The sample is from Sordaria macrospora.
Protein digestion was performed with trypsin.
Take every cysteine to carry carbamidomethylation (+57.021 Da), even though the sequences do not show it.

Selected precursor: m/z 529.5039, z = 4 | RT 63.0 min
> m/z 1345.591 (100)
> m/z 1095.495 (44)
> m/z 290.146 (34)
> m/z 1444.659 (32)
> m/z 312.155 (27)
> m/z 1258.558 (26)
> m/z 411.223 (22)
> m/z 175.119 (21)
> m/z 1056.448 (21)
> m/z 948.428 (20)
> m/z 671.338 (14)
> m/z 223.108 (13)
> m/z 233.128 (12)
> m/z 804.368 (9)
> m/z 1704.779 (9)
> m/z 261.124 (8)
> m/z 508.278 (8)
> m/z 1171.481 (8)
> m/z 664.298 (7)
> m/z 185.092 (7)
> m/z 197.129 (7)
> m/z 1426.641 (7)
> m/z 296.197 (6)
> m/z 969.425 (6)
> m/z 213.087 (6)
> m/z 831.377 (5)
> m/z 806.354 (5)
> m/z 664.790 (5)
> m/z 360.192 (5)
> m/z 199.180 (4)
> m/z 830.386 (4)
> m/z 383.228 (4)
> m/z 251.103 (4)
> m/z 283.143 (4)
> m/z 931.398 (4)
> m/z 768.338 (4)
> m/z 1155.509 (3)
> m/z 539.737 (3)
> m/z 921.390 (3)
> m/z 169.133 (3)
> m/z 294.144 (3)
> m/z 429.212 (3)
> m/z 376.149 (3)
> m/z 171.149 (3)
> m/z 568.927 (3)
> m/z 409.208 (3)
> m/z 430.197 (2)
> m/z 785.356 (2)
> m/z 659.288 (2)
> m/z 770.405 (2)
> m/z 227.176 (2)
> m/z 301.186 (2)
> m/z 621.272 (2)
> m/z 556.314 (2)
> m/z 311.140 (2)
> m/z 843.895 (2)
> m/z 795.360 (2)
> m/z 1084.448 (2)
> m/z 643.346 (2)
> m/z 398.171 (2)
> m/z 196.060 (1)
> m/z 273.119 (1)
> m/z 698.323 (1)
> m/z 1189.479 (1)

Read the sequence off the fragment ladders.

Precursor record: m/z 529.5039 | charge 4+ | neutral mass 2113.986 Da.

The y series goes from the C-terminus, and its starting value is water plus a proton (19.018):
y1 175.119: +156.101 = R
y2 290.146: +115.027 = D
y 785.356: +495.210 = an open gap
y 948.428: +163.072 = Y
y 1095.495: +147.067 = F
y 1258.558: +163.063 = Y
y 1345.591: +87.033 = S
y 1444.659: +99.068 = V
y 1704.779: +260.120 = maybe L/I + M(+15.99), or P + Y; order not shown
Remaining mass between the last y ion and MH+: 410.21 = an open gap

From a start of one proton (1.007), the b ions read from the N-terminal end:
b2 213.087: +212.080 = maybe D + P; order not shown
b3 312.155: +99.068 = V
b4 411.223: +99.068 = V
b5 508.278: +97.055 = P
b6 671.338: +163.060 = Y
b7 770.405: +99.067 = V

That gives <gap 212.080>VVPYVSYFY<gap 495.210>DR; these steps do not settle the rest.

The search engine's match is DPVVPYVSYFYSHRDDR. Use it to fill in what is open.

The gap of 212.080 is DP, calculated 212.080.
The gap of 495.210 is SHRD, calculated 495.219.
The peptide's calculated mass is 2113.986 Da.

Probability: 0.99
Labelled peaks: 175.12 is y1; 290.15 is y2; 785.36 is y6; 948.43 is y7; 1095.50 is y8; 1258.56 is y9; 1345.59 is y10; 1444.66 is y11; 804.37 is y12^2+; 1704.78 is y13; 568.93 is y13^3+; 213.09 is b2; 312.16 is b3; 411.22 is b4; 508.28 is b5; 671.34 is b6; 770.41 is b7; 273.12 is y2-NH3; 768.34 is y6-NH3; 931.40 is y7-NH3; 539.74 is y8-NH3^2+; 621.27 is y9-NH3^2+; 664.30 is y10-H2O^2+; 664.79 is y10-NH3^2+; 1426.64 is y11-H2O; 795.36 is y12-H2O^2+; 294.14 is b3-H2O; 185.09 is a2; 383.23 is a4; 643.35 is a6; 169.13 is int PV-CO; 197.13 is int PV; 223.11 is int SY-CO; 233.13 is int PY-CO; 251.10 is int SY; 261.12 is int PY; 283.14 is int YF-CO; 296.20 is int PVV; 311.14 is int YF; 360.19 is int VPY; 398.17 is int SYF; 556.31 is int PVVPY